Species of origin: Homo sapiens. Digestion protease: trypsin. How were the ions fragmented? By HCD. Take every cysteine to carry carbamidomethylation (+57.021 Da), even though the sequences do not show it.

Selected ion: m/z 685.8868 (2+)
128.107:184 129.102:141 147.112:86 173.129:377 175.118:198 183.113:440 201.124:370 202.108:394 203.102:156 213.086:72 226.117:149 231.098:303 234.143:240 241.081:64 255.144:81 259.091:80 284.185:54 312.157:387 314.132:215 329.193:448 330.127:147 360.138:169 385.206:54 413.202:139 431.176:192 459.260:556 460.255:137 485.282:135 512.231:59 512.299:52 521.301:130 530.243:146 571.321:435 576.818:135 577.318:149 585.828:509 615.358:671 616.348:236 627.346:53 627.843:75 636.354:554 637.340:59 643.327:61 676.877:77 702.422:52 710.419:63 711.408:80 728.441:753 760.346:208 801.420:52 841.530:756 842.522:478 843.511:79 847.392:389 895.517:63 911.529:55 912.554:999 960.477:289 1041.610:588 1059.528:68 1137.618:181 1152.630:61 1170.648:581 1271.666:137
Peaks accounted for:
  147.112 y1
  234.143 y2
  459.260 y4
  615.358 y5
  728.441 y6
  841.530 y7
  912.554 y8
  1041.610 y9
  521.301 y9²⁺
  1170.648 y10
  585.828 y10²⁺
  636.354 y11²⁺
  201.124 b2
  530.243 b5
  643.327 b6
  1137.618 b10
  129.102 y1-H2O
  710.419 y6-H2O
  711.408 y6-NH3
  512.299 y9-H2O²⁺
  1152.630 y10-H2O
  576.818 y10-H2O²⁺
  577.318 y10-NH3²⁺
  627.346 y11-H2O²⁺
  627.843 y11-NH3²⁺
  183.113 b2-H2O
  312.157 b3-H2O
  512.231 b5-H2O
  173.129 a2
  676.877 precursor-H2O²⁺
  203.102 int. TE-CO
  213.086 int. TE-H2O
  226.117 int. PQ
  231.098 int. TE
  241.081 int. EQ(deam)-H2O
  259.091 int. EQ(deam)
  330.127 int. EQ(deam)A
  360.138 int. TEQ(deam)
  431.176 int. TEQ(deam)A
Top hit: VTEQ(deam)ALLRPQSK (0.99)
Chemical formula: C59H103N17O20
Calculated mass: 1369.7565 Da
Mass error: +1.8 ppm
Protein's organism: Homo sapiens
Residues whose order the peaks leave open: P9-Q10